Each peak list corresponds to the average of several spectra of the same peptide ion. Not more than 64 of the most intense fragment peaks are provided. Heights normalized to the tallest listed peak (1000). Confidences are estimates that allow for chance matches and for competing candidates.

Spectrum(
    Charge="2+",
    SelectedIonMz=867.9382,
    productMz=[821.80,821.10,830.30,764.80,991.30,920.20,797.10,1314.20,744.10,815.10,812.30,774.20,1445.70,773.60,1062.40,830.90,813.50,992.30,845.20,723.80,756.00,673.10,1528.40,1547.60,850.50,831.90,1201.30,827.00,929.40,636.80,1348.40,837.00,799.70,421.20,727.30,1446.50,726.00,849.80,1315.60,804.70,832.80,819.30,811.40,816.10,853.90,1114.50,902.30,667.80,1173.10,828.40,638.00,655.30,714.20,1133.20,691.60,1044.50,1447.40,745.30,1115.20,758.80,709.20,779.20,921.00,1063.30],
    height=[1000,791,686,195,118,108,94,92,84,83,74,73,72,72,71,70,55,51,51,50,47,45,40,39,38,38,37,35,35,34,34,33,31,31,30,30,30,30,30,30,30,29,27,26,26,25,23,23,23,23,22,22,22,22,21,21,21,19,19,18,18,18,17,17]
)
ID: SLSVNTAAAGGNASLMTIG (prob. 0.99)
Mods: none | Explained intensity: 22% | Bond coverage: 9 of 18 | From protein: Bifunctional protein PutA (putA, P09546) | Location: 1302-1320 | Taxon: Escherichia coli
Fragment ions:
y(10) 920.20
y(11) 991.30
y(12) 1062.40
y(13) 1133.20
y(15) 1348.40
b(7) 673.10
b(8) 744.10
b(9) 815.10
b(11) 929.40
b(13) 1114.50
b(14) 1201.30
b(15) 1314.20
y(9)-H2O 845.20
y(10)-H2O 902.30
b(7)-H2O 655.30
b(8)-NH3 727.30
b(9)-H2O 797.10
b(17)-H2O 1528.40
b(9) 13C 816.10
y(11) 13C 992.30
y(12) 13C 1063.30

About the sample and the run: organism=Escherichia coli. Fragmentation technique: CID. Fragment masses are of low resolution, good to about 0.5 m/z.